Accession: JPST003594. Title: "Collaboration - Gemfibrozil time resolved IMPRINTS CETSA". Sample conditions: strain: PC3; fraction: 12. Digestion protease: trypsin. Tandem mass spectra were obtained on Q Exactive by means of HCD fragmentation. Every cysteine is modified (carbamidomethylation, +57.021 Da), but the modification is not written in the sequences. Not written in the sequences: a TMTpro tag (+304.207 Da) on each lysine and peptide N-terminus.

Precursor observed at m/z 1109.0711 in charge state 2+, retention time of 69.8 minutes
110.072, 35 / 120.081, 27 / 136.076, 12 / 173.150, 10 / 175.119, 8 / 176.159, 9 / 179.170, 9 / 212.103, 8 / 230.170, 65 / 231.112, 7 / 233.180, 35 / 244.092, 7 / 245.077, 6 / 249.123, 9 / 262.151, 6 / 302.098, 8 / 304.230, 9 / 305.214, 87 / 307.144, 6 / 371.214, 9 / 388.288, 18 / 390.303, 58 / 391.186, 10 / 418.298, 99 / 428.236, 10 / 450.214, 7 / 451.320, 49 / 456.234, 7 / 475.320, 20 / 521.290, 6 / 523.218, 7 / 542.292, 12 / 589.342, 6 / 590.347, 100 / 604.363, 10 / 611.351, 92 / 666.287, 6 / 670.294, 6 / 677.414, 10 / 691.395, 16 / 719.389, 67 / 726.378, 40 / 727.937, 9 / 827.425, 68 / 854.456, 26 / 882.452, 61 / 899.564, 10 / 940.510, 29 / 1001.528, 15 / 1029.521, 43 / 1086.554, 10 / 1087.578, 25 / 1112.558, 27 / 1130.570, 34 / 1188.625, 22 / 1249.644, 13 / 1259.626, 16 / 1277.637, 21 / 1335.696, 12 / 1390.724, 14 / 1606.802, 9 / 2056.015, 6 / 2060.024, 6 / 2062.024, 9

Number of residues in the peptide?
It contains 13 residues.

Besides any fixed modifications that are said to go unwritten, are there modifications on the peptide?
None.

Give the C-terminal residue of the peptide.
It is lysine (K).

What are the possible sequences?
IGDEYFTFITDCK
Conf.: 99%

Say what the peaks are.
imm(F) at 120.081, imm(Y) at 136.076, int(FT-H2O) at 231.112, int(DE) at 245.077, int(FT) at 249.123, int(GDE) at 302.098, whole tag at 305.214, a1 at 390.303, b1 at 418.298, y1 at 451.320, b2 at 475.320, b3 at 590.347, y2 at 611.351, a4 at 691.395, b4 at 719.389, y3 at 726.378, y4 at 827.425, a5 at 854.456, b5 at 882.452, y5 at 940.510, a6 at 1001.528, b6 at 1029.521, y6 at 1087.578, b7-H2O at 1112.558, b7 at 1130.570, y7 at 1188.625, a8 at 1249.644, b8-H2O at 1259.626, b8 at 1277.637, y8 at 1335.696, b9 at 1390.724, b11 at 1606.802

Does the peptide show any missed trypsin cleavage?
None were missed.

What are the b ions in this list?
b1, b2, b3, b4, b5, b6, b7, b8, b9 and b11.